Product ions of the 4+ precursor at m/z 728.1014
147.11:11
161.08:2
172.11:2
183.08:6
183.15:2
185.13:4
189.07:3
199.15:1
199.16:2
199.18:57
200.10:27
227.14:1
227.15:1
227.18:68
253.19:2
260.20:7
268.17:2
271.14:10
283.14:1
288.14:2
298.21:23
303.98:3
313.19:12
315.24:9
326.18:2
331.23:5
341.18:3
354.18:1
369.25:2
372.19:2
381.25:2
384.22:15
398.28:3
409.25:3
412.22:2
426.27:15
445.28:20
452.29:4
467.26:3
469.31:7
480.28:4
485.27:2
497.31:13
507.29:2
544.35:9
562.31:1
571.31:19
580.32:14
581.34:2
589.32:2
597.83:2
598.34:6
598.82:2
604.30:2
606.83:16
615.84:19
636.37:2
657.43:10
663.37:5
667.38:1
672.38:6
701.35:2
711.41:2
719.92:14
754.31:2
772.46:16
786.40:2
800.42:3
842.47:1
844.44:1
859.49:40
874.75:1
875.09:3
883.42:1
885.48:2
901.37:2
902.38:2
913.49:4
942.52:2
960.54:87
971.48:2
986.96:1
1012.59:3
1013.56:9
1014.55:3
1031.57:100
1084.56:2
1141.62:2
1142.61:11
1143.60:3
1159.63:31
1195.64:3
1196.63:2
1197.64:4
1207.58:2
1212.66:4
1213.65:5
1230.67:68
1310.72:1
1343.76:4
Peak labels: 147.11 = y1 +K; 844.44 = y7; 1207.58 = y10 +PHE; 604.30 = y10++; 986.96 = y17++; 874.75 = y23+++; 189.07 = b2 +GM; 288.14 = b3 +V; 161.08 = a2; 875.09 = y23+++ iso1
Assignment: GMVPLDPVQESSSFDLPHEPTQSHFK
Confidence: 0.60
Measured neutral mass: 2908.376 Da
Likely also present: ILAQATSDLVNAIK, charge 2, m/z 728.92; its peaks: 227.18 = b2; 260.20 = y2; 298.21 = b3; 331.23 = y3; 426.27 = b4; 445.28 = y4; 497.31 = b5; 544.35 = y5; 657.43 = y6; 772.46 = y7; 800.42 = b8; 859.49 = y8; 960.54 = y9; 1031.57 = y10; 1159.63 = y11; 1197.64 = b12; 1230.67 = y12; 1343.76 = y13

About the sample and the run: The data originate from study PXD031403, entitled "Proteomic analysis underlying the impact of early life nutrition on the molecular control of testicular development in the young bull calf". Sample from Bos taurus. Sample details: material: testes parenchyma. The enzyme used for digestion was trypsin. Fragmentation by HCD; spectra measured on Q Exactive.